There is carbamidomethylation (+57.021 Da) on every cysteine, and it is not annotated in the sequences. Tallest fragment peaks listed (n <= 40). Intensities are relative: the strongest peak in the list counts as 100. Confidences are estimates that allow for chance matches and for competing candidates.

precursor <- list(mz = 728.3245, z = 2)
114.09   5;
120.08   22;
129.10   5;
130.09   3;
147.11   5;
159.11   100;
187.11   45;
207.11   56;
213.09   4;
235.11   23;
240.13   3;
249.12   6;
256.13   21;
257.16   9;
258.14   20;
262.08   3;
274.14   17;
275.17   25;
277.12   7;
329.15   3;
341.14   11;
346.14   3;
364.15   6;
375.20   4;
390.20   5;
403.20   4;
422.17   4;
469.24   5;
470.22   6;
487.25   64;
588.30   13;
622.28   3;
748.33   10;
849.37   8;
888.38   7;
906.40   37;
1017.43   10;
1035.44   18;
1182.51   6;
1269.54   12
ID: SVSFEGTCTPDQK
P(correct): 0.99
Mods: only the fixed ones; Formula: C60H94N16O24S; Calculated monoisotopic mass: 1454.6348 Da; Mass error: -0.2 ppm; Matched intensity: 96%; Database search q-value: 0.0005; Measured neutral mass: 1454.634 Da; Residues the ladder does not order: S1-V2
Peak identities: y1 at 147.11, y2 at 275.17, y3 at 390.20, y4 at 487.25, y5 at 588.30, y6 at 748.33, y7 at 849.37, y8 at 906.40, y9 at 1035.44, y10 at 1182.51, y11 at 1269.54, b2 at 187.11, b3 at 274.14, y1-H2O at 129.10, y1-NH3 at 130.09, y2-H2O at 257.16, y2-NH3 at 258.14, y4-H2O at 469.24, y4-NH3 at 470.22, y8-H2O at 888.38, y9-H2O at 1017.43, b3-H2O at 256.13, b4-H2O at 403.20, a2 at 159.11, internal SF-CO at 207.11, internal PD at 213.09, internal SF at 235.11, internal FE-CO at 249.12, internal TC at 262.08, internal FE at 277.12, internal PDQ at 341.14, internal SFE-H2O at 346.14, internal SFE at 364.15, immonium F at 120.08

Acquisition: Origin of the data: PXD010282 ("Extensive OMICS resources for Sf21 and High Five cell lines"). Organisms in this study: Spodoptera frugiperda and Trichoplusia ni. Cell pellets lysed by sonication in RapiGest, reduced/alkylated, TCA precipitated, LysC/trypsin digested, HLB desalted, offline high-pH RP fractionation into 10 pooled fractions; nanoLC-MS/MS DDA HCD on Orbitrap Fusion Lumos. Sample details: strain: Sf21; material: cells; extract: tryptic peptides, high pH reversed-phase prefractionated; method: MaxQuant Andromeda peak list, HCD FTMS. The peptides result from digestion with trypsin. Multiply charged fragments may be listed at their singly charged m/z, since the data were charge-deconvoluted.